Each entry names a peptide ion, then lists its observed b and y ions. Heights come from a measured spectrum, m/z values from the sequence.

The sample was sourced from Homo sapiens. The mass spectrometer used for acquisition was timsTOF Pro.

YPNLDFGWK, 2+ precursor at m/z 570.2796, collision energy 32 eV
	261.12 = 28 <b_2>
	333.19 = 58 <y_2>
	375.17 = 51 <b_3>
	390.21 = 48 <y_3>
	537.28 = 100 <y_4>
	603.28 = 19 <b_5>
	652.31 = 58 <y_5>
	765.39 = 63 <y_6>
	807.37 = 16 <b_7>
	879.44 = 62 <y_7>
	976.49 = 35 <y_8>

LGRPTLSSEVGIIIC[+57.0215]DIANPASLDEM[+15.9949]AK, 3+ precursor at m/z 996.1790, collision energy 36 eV
	327.21 = 27 <b_3>
	365.19 = 78 <y_3>
	471.26 = 34 <b_9++>
	489.23 = 45 <y_9++>
	525.31 = 34 <b_5>
	546.26 = 77 <y_10++>
	549.30 = 100 <b_11++>
	581.77 = 43 <y_11++>
	605.84 = 54 <b_12++>
	609.25 = 75 <y_5>
	638.40 = 28 <b_6>
	662.39 = 58 <b_13++>
	695.83 = 16 <y_13++>
	718.93 = 90 <b_14++>
	722.34 = 49 <y_6>
	725.43 = 28 <b_7>
	775.84 = 60 <y_14++>
	798.94 = 56 <b_15++>
	809.37 = 75 <y_7>
	812.46 = 14 <b_8>
	832.39 = 58 <y_15++>
	856.46 = 32 <b_16++>
	880.41 = 12 <y_8>
	888.93 = 45 <y_16++>
	913.00 = 50 <b_17++>
	941.51 = 10 <b_9>
	945.47 = 24 <y_17++>
	948.52 = 40 <b_18++>
	977.46 = 57 <y_9>
	1005.54 = 95 <b_19++>
	1040.57 = 37 <b_10>
	1054.06 = 32 <b_20++>
	1089.58 = 8 <b_21++>
	1091.50 = 42 <y_10>
	1097.59 = 40 <b_11>
	1133.10 = 27 <b_22++>
	1162.54 = 34 <y_11>
	1189.64 = 39 <b_23++>
	1210.68 = 18 <b_12>
	1247.15 = 37 <b_24++>
	1275.62 = 23 <y_12>
	1323.76 = 19 <b_13>
	1390.65 = 28 <y_13>
	1420.71 = 30 <b_27++>
	1550.68 = 29 <y_14>
	1663.77 = 40 <y_15>

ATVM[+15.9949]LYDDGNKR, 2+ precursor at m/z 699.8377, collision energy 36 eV
	272.16 = 37 <b_3>
	419.20 = 33 <b_4>
	474.28 = 46 <y_4>
	532.28 = 31 <b_5>
	589.31 = 59 <y_5>
	704.33 = 100 <y_6>
	867.40 = 39 <y_7>
	980.48 = 27 <y_8>
	1127.52 = 13 <y_9>